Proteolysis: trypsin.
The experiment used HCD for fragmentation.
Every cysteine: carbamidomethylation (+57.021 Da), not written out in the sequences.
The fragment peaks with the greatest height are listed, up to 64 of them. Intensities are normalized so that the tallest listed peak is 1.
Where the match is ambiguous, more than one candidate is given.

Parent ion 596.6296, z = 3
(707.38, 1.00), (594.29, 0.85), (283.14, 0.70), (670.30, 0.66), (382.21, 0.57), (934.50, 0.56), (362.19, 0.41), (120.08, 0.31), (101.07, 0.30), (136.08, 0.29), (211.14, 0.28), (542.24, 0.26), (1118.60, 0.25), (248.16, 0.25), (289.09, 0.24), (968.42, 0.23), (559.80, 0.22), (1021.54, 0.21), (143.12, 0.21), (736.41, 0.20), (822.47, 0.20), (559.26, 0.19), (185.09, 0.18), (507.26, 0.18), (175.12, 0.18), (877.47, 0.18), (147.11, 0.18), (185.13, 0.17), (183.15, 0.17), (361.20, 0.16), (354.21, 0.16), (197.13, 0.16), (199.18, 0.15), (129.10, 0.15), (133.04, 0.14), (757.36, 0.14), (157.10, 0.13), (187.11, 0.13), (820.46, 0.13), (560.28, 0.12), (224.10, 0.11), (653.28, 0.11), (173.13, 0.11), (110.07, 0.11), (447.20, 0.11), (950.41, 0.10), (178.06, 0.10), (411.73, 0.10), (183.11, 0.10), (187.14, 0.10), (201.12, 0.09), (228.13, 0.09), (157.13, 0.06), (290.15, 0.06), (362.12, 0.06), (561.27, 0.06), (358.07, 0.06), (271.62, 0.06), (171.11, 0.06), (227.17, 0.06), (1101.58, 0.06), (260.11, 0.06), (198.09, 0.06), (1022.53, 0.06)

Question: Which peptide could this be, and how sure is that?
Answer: PGQVCQPSGGILSCVTK
ID confidence: 99%

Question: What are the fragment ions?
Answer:
ion	m/z
y1	147.11
y2	248.16
y4	507.26
y5	594.29
y6	707.38
y7	820.46
y8	877.47
y9	934.50
y10	1021.54
y11	1118.60
y11^2	559.80
b3	283.14
b4	382.21
b5	542.24
b6	670.30
b10	968.42
y1-H2O	129.10
b6-NH3	653.28
b10-H2O	950.41
a4	354.21
internal GI-CO	143.12
internal PS-CO	157.10
internal GI	171.11
internal LS-CO	173.13
internal LS-H2O	183.11
internal PS	185.09
internal IL-CO	199.18
internal LS	201.12
internal IL	227.17
internal QV	228.13
internal VC	260.11
internal CQ	289.09
immonium Q	101.07
immonium C(cam)	133.04